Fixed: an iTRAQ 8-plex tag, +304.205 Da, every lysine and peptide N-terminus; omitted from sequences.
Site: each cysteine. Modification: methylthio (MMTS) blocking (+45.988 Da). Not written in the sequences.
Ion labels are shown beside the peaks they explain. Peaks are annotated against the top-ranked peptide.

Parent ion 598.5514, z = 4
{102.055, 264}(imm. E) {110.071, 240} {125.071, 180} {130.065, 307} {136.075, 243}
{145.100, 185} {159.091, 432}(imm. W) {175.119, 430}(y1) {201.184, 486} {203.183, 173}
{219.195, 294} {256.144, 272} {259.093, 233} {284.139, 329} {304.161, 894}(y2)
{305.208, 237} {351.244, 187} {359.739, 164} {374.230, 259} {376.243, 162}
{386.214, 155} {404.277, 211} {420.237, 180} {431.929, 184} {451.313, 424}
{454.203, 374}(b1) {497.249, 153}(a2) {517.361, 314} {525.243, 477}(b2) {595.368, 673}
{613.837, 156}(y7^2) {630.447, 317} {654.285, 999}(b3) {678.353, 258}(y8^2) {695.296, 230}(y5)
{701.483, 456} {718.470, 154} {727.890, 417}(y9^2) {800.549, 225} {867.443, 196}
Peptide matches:
- CAEPWVEVKFEDER: 0.99
Mods: only the fixed ones; Elemental formula: C92[13C]14H163N25[15N]2O31S2; Theoretical neutral mass: 2390.1860 Da; Mass error: -4.0 ppm; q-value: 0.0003; Observed mass: 2390.176 Da; Order not shown by the fragments: P4-W5, V8-K9, F10-D12
Likely co-fragmented peptide: VLIAVADNVGSK (3+), giving y1 451.31, b2 517.36, y3 595.37, b3 630.45, b4 701.48, b5 800.55

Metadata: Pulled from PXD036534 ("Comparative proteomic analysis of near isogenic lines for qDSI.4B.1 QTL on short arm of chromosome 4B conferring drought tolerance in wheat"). Source species: Triticum aestivum. Sample details: strain: near-isogenic line pair qDSI.4B.1-8; material: flag leaf; time: 7 days after anthesis; fraction: 8. Digestion was done with trypsin. Spectra from Q Exactive HF.